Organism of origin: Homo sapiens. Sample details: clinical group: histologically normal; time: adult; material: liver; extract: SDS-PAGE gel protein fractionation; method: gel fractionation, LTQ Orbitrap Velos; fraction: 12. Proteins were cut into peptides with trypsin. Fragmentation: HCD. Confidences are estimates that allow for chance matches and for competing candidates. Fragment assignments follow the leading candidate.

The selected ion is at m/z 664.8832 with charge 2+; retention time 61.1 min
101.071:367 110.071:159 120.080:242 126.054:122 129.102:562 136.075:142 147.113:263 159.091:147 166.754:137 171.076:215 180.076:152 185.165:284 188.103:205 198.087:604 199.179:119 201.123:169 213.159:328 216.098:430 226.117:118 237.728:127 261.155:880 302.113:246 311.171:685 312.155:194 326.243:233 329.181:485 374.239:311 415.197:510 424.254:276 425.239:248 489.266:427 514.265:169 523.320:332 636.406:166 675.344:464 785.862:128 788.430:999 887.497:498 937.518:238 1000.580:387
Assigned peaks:
* 147.113 = y1 +K
* 261.155 = y2 +N
* 374.239 = y3 +I
* 489.266 = y4 +D
* 675.344 = y5 +W
* 788.430 = y6 +L
* 887.497 = y7 +V
* 1000.580 = y8 +L
* 216.098 = b2 +QS
* 329.181 = b3 +I
* 129.102 = y1-H2O
* 198.087 = b2-H2O
* 311.171 = b3-H2O
* 312.155 = b3-NH3
* 424.254 = b4-H2O
* 425.239 = b4-NH3
* 523.320 = b5-H2O
* 636.406 = b6-H2O
* 937.518 = b8-H2O
* 101.071 = a1
* 188.103 = a2
* 185.165 = int(LV-CO)
* 201.123 = int(SI)
* 213.159 = int(LV)
* 302.113 = int(WD)
* 326.243 = int(ILV)
* 415.197 = int(LWD)
* 514.265 = int(VLWD)
* 159.091 = immonium W
What it could be:
1. QSILVLWDINK (99%)
Formula: C62H101N15O17
Precursor mass error: +1.4 ppm
Species: Homo sapiens
Order not fixed by the main ion series: Q1-S2